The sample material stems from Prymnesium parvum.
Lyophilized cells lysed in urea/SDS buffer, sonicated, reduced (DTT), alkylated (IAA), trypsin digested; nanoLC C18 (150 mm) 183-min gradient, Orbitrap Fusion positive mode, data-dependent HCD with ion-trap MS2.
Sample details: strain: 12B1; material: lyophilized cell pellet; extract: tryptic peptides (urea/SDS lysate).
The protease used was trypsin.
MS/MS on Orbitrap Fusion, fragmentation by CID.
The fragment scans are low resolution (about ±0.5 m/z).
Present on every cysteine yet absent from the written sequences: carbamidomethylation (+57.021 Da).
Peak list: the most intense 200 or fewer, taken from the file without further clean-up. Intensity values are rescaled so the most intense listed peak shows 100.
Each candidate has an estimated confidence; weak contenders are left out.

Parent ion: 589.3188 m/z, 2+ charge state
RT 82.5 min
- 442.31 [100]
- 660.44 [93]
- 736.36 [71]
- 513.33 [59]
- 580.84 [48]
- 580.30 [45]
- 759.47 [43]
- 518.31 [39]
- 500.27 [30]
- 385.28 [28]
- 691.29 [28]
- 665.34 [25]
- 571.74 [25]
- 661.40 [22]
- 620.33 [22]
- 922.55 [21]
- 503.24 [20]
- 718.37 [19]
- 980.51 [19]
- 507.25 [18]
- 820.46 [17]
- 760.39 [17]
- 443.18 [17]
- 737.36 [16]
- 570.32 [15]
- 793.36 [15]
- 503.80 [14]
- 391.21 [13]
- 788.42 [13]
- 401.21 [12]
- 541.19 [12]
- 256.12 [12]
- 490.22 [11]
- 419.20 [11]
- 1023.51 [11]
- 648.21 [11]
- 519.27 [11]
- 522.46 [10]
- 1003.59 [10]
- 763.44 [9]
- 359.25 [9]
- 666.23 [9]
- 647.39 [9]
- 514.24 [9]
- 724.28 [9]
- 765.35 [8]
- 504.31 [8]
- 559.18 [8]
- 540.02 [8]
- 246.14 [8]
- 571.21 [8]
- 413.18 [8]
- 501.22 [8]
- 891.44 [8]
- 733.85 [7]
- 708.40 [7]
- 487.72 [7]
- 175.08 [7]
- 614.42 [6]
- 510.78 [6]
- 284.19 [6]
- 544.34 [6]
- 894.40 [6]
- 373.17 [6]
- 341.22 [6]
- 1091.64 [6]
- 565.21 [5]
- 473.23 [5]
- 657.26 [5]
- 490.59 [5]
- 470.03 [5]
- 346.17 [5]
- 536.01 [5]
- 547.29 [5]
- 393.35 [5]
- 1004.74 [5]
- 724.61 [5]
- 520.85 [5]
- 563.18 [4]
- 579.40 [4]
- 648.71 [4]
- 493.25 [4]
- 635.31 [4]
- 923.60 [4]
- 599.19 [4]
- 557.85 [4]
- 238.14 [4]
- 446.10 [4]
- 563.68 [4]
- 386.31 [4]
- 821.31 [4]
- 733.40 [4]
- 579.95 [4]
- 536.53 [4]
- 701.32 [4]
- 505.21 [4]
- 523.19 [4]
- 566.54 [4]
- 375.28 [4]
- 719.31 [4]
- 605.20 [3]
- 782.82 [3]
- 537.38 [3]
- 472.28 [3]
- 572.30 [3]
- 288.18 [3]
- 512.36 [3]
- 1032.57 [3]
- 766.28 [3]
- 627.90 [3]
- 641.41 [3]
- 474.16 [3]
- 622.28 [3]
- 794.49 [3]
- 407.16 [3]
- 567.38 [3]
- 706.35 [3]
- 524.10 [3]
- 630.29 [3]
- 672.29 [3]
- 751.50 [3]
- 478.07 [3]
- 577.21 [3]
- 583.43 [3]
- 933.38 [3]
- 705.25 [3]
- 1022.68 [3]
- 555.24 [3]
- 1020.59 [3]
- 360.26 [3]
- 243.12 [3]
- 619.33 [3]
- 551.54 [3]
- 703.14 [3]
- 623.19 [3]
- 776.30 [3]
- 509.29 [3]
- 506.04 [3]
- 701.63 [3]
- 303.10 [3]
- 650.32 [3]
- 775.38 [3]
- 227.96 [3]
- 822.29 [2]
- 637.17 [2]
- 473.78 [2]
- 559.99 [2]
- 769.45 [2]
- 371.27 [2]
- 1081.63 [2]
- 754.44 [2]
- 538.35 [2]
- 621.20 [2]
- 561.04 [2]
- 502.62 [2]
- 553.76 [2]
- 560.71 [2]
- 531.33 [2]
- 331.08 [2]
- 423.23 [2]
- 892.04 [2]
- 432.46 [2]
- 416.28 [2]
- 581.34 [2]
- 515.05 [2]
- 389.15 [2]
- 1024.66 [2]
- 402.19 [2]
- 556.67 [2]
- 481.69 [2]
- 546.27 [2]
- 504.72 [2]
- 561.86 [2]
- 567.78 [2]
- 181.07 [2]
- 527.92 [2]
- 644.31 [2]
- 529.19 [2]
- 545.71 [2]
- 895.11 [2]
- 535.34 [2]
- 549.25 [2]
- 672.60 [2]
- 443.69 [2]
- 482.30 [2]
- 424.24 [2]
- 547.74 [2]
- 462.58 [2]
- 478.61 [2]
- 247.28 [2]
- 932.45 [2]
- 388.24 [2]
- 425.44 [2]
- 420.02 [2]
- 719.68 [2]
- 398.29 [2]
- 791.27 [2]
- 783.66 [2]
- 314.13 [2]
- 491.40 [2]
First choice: GPTYVFAGPLR - secure
Formula: C56H84N14O14
Source protein: IPT/TIG domain-containing protein (AB1Y20_017818, A0AB34JN64)
Taxon: Prymnesium parvum
Observed mass: 1176.623 Da
Order not shown by the fragments: G1-P2
Fragment matches: 175.08 y1, 288.18 y2, 385.28 y3, 442.31 y4, 513.33 y5, 660.44 y6, 759.47 y7, 922.55 y8, 1023.51 y9, 256.12 b3, 419.20 b4, 518.31 b5, 665.34 b6, 736.36 b7, 793.36 b8, 1003.59 b10, 238.14 b3-H2O, 401.21 b4-H2O, 500.27 b5-H2O, 647.39 b6-H2O, 718.37 b7-H2O, 775.38 b8-H2O, 391.21 a4, 580.30 parent-H2O²⁺, 386.31 y3 iso1, 402.19 b4-H2O iso1, 420.02 b4 iso1, 443.18 y4 iso1, 501.22 b5-H2O iso1, 514.24 y5 iso1, 519.27 b5 iso1, 661.40 y6 iso1, 666.23 b6 iso1, 719.31 b7-H2O iso1, 737.36 b7 iso1, 760.39 y7 iso1, 794.49 b8 iso1, 923.60 y8 iso1, 1004.74 b10 iso1, 1024.66 y9 iso1